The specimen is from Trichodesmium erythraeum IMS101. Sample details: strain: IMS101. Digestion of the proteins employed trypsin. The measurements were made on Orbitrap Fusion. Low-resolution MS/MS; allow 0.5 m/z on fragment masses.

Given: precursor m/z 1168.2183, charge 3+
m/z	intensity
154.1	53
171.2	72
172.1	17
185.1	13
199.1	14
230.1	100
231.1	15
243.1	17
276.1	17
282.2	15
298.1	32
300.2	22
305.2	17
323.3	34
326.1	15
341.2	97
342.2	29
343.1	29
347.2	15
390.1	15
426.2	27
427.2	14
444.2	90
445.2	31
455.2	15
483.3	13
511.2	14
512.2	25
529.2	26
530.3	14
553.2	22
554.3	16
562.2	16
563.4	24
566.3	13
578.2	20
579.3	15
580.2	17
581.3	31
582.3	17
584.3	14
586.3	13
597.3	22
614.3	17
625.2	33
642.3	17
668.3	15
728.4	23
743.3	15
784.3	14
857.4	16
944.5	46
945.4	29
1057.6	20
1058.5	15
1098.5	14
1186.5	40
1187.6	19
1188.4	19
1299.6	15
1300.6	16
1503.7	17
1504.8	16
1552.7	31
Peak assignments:
- y3+, 347.2
- y4+, 444.2
- y5+, 581.3
- y6+, 728.4
- y7+, 857.4
- y8+, 944.5
- y9+, 1057.6
- y10+, 1186.5
- y11+, 1299.6
- y13+, 1503.7
- y19++, 1098.5
- b2+, 230.1
- b3+, 343.1
- b5+, 529.2
- b6+, 642.3
- y4-H2O+, 426.2
- y5-H2O+, 563.4
- b3-NH3+, 326.1
- b4-NH3+, 455.2
- b5-H2O+, 511.2
- b5-NH3+, 512.2
- b6-NH3+, 625.2
- a6+, 614.3
- y4+ isotope, 445.2
- y8+ isotope, 945.4
- y9+ isotope, 1058.5
- y10+ isotope, 1187.6
- y13+ isotope, 1504.8
Rank 1: DNIEGLIDYM(+15.99)QNPTTYDGFIEISEFHPSIK, probability 99%
Error: +1.3 ppm
Share of listed intensity explained: 49%
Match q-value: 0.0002
Organism: Trichodesmium erythraeum
Order not fixed by the main ion series: D1-N2, E4-G5, I7-Q11, N12-D17, G18-F19, S28-K30